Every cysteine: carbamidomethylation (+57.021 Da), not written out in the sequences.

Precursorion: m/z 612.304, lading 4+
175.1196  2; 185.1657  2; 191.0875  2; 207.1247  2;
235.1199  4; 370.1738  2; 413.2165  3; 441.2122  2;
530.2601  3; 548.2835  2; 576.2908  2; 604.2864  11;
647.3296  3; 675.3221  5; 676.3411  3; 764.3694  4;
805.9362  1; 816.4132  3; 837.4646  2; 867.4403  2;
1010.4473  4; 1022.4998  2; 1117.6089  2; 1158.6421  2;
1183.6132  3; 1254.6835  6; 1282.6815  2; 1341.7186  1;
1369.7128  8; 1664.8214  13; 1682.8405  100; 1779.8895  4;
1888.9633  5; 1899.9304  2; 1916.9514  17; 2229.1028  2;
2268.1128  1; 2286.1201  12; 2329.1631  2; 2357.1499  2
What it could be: {"RPGVGPHDRPNVSPTDPHPTGGGAA": "90%"}
Mods: none | Calculated mass: 2445.1898 Da | Matched intensity: 80% | Bonds covered: 10 of 24 | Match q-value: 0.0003 | Protein match: Molybdopterin molybdenumtransferase (moeA, A0ABY3Z297) | Position in protein: 675-699 | Taxon: Streptomyces rimosus | Precursor neutral mass: 2445.187 Da
Peak annotations:
207.12 int(PH-CO)
235.12 int(PH)
370.17 int(PTGGG)
441.21 int(PTGGGA)
530.26 y7
764.37 y9
816.41 b8
1183.61 b11
1254.68 a12
1282.68 b12
1341.72 a13
1369.71 b13
1664.82 b16-H2O
1682.84 b16
1779.89 b17
1888.96 a18
1899.93 b18-NH3
1916.95 b18
2229.10 b22
2268.11 b23-H2O
2286.12 b23
2329.16 a24
2357.15 b24

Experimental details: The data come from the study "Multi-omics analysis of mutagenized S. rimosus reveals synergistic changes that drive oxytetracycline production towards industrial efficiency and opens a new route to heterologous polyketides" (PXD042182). Sample from Streptomyces rimosus subsp. rimosus. The proteins had been digested by trypsin. The mass spectrometer used for acquisition was Q Exactive HF. The software merged each recognised isotope cluster into one peak at charge 1.